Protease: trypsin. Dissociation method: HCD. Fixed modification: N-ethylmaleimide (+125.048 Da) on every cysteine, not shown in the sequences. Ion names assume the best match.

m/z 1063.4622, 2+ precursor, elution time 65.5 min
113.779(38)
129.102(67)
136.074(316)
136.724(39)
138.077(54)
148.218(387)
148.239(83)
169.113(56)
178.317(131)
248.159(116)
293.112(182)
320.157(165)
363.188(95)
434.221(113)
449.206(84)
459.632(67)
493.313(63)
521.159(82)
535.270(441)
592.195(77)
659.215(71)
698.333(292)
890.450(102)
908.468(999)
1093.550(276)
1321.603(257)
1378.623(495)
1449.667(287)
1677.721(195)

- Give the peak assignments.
  m/z 248.159: y2
m/z 363.188: y3
m/z 434.221: y4
m/z 535.270: y5
m/z 698.333: y6
m/z 908.468: y8
m/z 1093.550: y10
m/z 1321.603: y11
m/z 1378.623: y12
m/z 1449.667: y13
m/z 1677.721: y14
m/z 320.157: b3
m/z 449.206: b4
m/z 890.450: y8-H2O
m/z 129.102: a2
m/z 293.112: internal YE
m/z 136.074: Imm-Y

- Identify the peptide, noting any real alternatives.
  GVYECAGCGQPLYTADTK
Estimated probability: 99%

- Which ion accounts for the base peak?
  The peak at m/z 908.468 belongs to y8, i.e. the last 8 residues (PLYTADTK), charge 1+.

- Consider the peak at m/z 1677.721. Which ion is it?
  Peak m/z 1677.721 -> y14: the last 14 residues (CAGCGQPLYTADTK), charge 1+.

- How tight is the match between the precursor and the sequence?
  Against the calculated m/z of 1063.4639, the error is -1.6 ppm.